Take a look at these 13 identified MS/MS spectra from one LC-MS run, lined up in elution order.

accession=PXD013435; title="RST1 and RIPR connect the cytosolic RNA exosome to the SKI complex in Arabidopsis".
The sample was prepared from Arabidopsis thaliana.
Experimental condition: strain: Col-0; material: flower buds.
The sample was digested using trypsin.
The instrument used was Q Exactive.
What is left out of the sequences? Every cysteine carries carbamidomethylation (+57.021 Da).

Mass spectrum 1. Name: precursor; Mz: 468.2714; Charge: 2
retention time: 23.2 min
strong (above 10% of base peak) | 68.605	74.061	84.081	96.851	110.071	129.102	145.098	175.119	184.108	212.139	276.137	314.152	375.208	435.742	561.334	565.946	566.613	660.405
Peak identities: {"Imm-T": 74.061, "Imm-K-NH3": 84.081, "y1+": 175.119, "b2-CH4SO+": 212.139, "b2+": 276.137, "b3+": 375.208, "y5+": 561.334, "y6+": 660.405}
Best match: M[Oxidation]KVTVVSR - highly likely, 90%
Monoisotopic mass: 934.5270 Da | Explained intensity: 54% | Cleavages seen: 3 of 7

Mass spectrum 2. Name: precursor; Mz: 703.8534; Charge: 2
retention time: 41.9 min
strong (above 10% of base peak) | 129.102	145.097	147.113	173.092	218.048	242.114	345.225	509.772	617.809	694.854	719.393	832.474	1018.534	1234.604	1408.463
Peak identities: {"y1-H2O+": 129.102, "a2+": 145.097, "y1+": 147.113, "b2+": 173.092, "b3-H2O+": 242.114, "y9++": 509.772, "y11++": 617.809, "precursor-H2O++": 694.854, "y6+": 719.393, "y7+": 832.474, "y9+": 1018.534, "y11+": 1234.604}
Best match: ATSEGEISEKVEK - highly likely, 90%
Monoisotopic mass: 1405.6937 Da | Explained intensity: 88% | Cleavages seen: 5 of 12

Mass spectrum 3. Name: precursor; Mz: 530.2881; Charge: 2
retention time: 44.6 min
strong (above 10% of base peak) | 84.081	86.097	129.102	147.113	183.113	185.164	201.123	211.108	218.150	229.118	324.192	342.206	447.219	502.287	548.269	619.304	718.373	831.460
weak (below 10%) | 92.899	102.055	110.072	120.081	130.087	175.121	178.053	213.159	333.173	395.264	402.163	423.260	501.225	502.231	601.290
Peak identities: {"Imm-K-NH3": 84.081, "Imm-L/I": 86.097, "a1+": 102.055, "y1-H2O+": 129.102, "y1-NH3+": 130.087, "y1+": 147.113, "int VL-CO": 185.164, "a2+": 201.123, "b2-H2O+": 211.108, "int VL": 213.159, "y2+": 218.150, "b2+": 229.118, "b3-H2O+": 324.192, "y3+": 333.173, "b3+": 342.206, "int ATND": 402.163, "b4-H2O+": 423.260, "y4+": 447.219, "y5+": 548.269, "y6-H2O+": 601.290, "y6+": 619.304, "y7+": 718.373, "y8+": 831.460}
Best match: EVLVATNDAK - almost certain, 99%
Monoisotopic mass: 1058.5608 Da | Explained intensity: 89% | Cleavages seen: 8 of 9

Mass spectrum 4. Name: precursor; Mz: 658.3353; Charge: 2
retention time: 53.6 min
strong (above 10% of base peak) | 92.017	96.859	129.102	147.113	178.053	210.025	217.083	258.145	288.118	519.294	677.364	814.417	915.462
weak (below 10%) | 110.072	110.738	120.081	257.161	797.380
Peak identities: {"Imm-H": 110.072, "Imm-F": 120.081, "y1-H2O+": 129.102, "y1+": 147.113, "b2+": 217.083, "y2-H2O+": 257.161, "y2-NH3+": 258.145, "b3+": 288.118, "y4+": 519.294, "y6+": 677.364, "b8+": 797.380, "y7+": 814.417, "y8+": 915.462}
Best match: SEAITHGTPFQK - almost certain, 99%
Monoisotopic mass: 1314.6568 Da | Explained intensity: 59% | Cleavages seen: 7 of 11

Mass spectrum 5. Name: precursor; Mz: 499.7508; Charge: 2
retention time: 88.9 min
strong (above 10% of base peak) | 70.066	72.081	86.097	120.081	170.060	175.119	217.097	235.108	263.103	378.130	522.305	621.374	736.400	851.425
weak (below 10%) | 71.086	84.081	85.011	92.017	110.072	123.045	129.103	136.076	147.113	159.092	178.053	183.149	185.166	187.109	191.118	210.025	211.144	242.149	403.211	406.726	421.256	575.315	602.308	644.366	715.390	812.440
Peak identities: {"Imm-V": 72.081, "Imm-F": 120.081, "y1+": 175.119, "a2+": 235.108, "b2+": 263.103, "b3+": 378.130, "y3+": 421.256, "y4+": 522.305, "y5+": 621.374, "y6+": 736.400, "y7+": 851.425}
Best match: FDDVTFVR - almost certain, 99%
Monoisotopic mass: 997.4869 Da | Explained intensity: 59% | Cleavages seen: 6 of 7

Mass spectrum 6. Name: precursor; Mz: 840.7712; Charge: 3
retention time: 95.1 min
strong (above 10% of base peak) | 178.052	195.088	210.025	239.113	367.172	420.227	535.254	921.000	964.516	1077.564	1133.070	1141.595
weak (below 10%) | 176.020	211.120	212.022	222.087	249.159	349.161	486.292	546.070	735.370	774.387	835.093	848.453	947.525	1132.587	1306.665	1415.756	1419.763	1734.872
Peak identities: {"a2+": 211.120, "b2+": 239.113, "b3-H2O+": 349.161, "b3+": 367.172, "y3+": 420.227, "y4+": 535.254, "y6+": 735.370, "precursor-NH3+++": 835.093, "y7+": 848.453, "y17++": 921.000, "y8+": 947.525, "y18++": 964.516, "y20++": 1077.564, "y21-H2O++": 1132.587, "y21-NH3++": 1133.070, "y21++": 1141.595, "y13+": 1415.756}
Best match: THQPESPTARPGNTVVLSIDCLK - highly likely, 90%
Monoisotopic mass: 2519.2802 Da | Explained intensity: 77% | Cleavages seen: 10 of 22

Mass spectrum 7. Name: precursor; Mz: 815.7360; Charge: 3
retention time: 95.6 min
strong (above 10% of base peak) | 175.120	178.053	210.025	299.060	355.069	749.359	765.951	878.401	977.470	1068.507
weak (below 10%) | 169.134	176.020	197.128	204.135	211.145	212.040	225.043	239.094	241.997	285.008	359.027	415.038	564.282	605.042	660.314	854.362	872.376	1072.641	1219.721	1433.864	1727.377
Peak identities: {"y2+": 204.135, "y5+": 564.282, "y8+": 749.359, "b9-H2O+": 854.362, "b9+": 872.376, "y9+": 878.401, "y10+": 977.470, "b11+": 1068.507}
Best match: THEAASSTSPVVSTLVEGGATCVGK - highly likely, 90%
Monoisotopic mass: 2444.1853 Da | Explained intensity: 27% | Cleavages seen: 7 of 24

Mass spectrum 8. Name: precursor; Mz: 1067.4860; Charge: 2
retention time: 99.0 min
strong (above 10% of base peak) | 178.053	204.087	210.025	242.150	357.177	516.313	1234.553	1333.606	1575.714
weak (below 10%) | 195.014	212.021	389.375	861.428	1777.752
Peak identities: {"b2+": 242.150, "b3+": 357.177, "y4+": 516.313, "y7+": 861.428, "y10+": 1234.553, "y11+": 1333.606, "y13+": 1575.714}
Best match: LQDAMNQVDEESEELQQK - highly likely, 90%
Monoisotopic mass: 2132.9532 Da | Explained intensity: 47% | Cleavages seen: 7 of 17

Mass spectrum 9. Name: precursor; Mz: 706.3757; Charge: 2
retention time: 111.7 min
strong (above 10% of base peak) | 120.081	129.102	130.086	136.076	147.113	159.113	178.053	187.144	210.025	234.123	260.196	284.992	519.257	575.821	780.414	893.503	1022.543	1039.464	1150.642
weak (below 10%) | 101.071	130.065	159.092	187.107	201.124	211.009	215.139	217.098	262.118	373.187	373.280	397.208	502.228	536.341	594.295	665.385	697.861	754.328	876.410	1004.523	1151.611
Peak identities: {"Imm-F": 120.081, "y1-H2O+": 129.102, "y1-NH3+": 130.086, "Imm-Y": 136.076, "y1+": 147.113, "a2+": 234.123, "y2+": 260.196, "b2+": 262.118, "b3-NH3+": 373.187, "y3+": 373.280, "b4-NH3+": 502.228, "b4+": 519.257, "y4+": 536.341, "y9++": 575.821, "y5+": 665.385, "precursor-NH3++": 697.861, "y6+": 780.414, "b7+": 876.410, "y7+": 893.503, "y8-H2O+": 1004.523, "y8+": 1022.543, "b8+": 1039.464, "y9+": 1150.642}
Best match: NFKEIDEYLLK - almost certain, 99%
Monoisotopic mass: 1410.7395 Da | Explained intensity: 65% | Cleavages seen: 9 of 10

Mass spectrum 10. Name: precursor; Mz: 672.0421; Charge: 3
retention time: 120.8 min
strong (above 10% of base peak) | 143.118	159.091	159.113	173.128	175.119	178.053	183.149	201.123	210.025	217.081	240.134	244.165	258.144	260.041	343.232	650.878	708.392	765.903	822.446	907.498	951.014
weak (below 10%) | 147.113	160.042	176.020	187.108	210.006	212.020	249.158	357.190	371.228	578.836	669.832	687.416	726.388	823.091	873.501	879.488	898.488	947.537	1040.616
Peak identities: {"int SV-CO": 159.113, "a2+": 173.128, "y1+": 175.119, "int SV": 187.108, "b2+": 201.123, "b3-H2O+": 240.134, "b3+": 258.144, "a4+": 343.232, "b4+": 371.228, "y12++": 650.878, "y13++": 708.392, "y14++": 765.903, "y15++": 822.446, "y17-H2O++": 898.488, "y17++": 907.498, "y18++": 951.014}
Best match: ISGILDDGSVGFRQPLLAR - highly likely, 90%
Monoisotopic mass: 2013.1007 Da | Explained intensity: 66% | Cleavages seen: 8 of 18

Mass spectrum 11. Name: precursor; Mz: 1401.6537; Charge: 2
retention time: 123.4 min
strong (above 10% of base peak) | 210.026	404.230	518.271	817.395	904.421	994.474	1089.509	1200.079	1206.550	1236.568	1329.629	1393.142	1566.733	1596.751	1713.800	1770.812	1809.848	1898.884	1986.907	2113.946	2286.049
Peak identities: {"y3+": 404.230, "y4+": 518.271, "y8+": 817.395, "y9+": 904.421, "b9+": 994.474, "y11+": 1089.509, "b11+": 1206.550, "y12+": 1236.568, "y24++": 1329.629, "precursor-NH3++": 1393.142, "b14+": 1566.733, "y15+": 1596.751, "b15+": 1713.800, "b16+": 1770.812, "b17+": 1898.884, "b20+": 2113.946}
Best match: SGPYGQTFRPDNFVFGQSGAGNNWAK - highly likely, 90%
Monoisotopic mass: 2801.2946 Da | Explained intensity: 84% | Cleavages seen: 11 of 25

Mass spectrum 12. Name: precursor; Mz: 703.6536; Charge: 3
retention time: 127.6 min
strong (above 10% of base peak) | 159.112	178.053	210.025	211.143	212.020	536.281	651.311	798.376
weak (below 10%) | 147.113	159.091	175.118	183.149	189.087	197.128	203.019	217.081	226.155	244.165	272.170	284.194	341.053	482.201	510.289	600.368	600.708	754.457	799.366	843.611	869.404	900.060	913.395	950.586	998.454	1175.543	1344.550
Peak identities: {"Imm-W": 159.091, "y1+": 175.118, "y2+": 272.170, "b3+": 284.194, "y4+": 536.281, "y5+": 651.311, "y6+": 798.376, "y7+": 869.404, "y15++": 913.395, "y8+": 998.454, "y10+": 1344.550}
Best match: GLIGATHDWCEAFDTYPR - almost certain, 99%
Monoisotopic mass: 2107.9422 Da | Explained intensity: 27% | Cleavages seen: 9 of 17

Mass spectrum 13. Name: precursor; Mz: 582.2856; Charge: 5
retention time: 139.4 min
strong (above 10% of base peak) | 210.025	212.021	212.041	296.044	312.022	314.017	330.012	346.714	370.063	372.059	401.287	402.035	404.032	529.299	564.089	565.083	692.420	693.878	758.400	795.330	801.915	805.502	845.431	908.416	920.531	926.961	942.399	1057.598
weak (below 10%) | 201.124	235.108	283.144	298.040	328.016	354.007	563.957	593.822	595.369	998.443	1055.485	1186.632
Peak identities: {"b2+": 201.124, "y6++": 346.714, "y3+": 401.287, "y9++": 529.299, "y15+++": 563.957, "y10++": 593.822, "y5+": 595.369, "y6+": 692.420, "y12++": 693.878, "y13++": 758.400, "y14++": 801.915, "y7+": 805.502, "y15++": 845.431, "b7+": 908.416, "y8+": 920.531, "y16++": 926.961, "b8+": 1055.485, "y9+": 1057.598, "y10+": 1186.632}
Best match: ISDKYWDFYSSESLEHDLPGHLLR - almost certain, 99%
Monoisotopic mass: 2906.3875 Da | Explained intensity: 41% | Cleavages seen: 14 of 23